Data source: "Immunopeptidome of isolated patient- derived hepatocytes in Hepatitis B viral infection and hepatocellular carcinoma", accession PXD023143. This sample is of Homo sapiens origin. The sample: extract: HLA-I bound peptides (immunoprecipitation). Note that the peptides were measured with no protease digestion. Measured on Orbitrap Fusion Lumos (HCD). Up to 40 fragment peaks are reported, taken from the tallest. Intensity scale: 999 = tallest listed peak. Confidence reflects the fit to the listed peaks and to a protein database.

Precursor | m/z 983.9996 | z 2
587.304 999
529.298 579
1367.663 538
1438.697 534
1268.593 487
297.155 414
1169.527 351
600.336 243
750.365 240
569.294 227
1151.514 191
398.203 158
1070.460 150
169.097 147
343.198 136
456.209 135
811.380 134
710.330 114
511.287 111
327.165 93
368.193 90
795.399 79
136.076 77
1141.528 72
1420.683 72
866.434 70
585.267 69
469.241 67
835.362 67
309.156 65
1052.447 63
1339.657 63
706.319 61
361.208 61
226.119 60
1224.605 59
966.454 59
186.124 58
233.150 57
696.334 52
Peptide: VDAMGVHTGDSVVVAPAQTL
Conf.: probable, 90%
Mods: none; Error: +0.8 ppm; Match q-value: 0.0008; Protein's organism: Homo sapiens; Residues whose order the peaks leave open: V1-H7, G9-S11, P16-A17, T19-L20
Annotated peaks: 169.097: internal AP; 233.150: y2; 297.155: internal PAQ; 343.198: y3-18; 361.208: y3; 368.193: internal APAQ; 398.203: internal PAQT; 511.287: y5-18; 529.298: y5; 585.267: b12(2+); 600.336: y6; 710.330: b7; 811.380: b8; 1052.447: b11-18; 1070.460: b11; 1141.528: a12; 1151.514: b12-18; 1169.527: b12; 1268.593: b13; 1367.663: b14; 1420.683: b15-18; 1438.697: b15